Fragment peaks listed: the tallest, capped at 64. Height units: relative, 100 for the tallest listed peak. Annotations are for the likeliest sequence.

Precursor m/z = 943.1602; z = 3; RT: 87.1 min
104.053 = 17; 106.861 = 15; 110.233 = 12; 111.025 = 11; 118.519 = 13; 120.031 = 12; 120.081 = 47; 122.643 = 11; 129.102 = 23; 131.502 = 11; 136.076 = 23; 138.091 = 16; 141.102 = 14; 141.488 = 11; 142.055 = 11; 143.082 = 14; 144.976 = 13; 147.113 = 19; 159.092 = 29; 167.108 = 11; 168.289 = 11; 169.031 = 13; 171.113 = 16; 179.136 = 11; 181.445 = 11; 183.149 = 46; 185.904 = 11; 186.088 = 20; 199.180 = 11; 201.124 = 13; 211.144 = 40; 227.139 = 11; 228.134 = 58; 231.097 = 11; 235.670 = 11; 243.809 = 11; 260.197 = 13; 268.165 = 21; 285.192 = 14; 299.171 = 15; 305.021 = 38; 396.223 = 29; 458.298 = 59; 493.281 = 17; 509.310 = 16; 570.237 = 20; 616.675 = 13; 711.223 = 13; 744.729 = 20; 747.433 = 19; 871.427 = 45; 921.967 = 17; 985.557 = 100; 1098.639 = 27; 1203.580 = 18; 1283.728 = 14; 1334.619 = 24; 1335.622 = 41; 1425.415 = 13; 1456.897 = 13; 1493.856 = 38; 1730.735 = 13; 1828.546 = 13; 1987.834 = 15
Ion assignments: 147.113 y1 +K; 260.197 y2 +L; 458.298 y4 +PT; 985.557 y9; 493.281 y9++; 1098.639 y10 +L; 1283.728 y12 +GQ; 1493.856 y14 +PL; 747.433 y14++; 1203.580 b11; 1334.619 b12 +M; 921.967 b17++; 129.102 y1-H2O; 871.427 b8-H2O; 268.165 int. PLG; 299.171 int. LGQ; 396.223 int. PLGQ; 509.310 int. PLGQL; 104.053 M immonium; 120.081 F immonium; 159.092 W immonium
Candidates, best first: {"KFQAGELDWAGMPLGQLPTESLPTLK": 0.90}
PTMs: none
Precursor mass error: -1.4 ppm
Explained intensity: 45%

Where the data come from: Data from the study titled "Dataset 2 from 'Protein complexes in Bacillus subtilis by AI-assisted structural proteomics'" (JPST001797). Species of origin: Bacillus subtilis subsp. subtilis str. 168. Recorded for this sample: strain: 168; material: cell debris (insoluble fraction); treatment: in-cell crosslinking with DSSO; fraction: SCX 7, SEC 7. Cleaved with trypsin. The mass spectrometer was Q Exactive HF.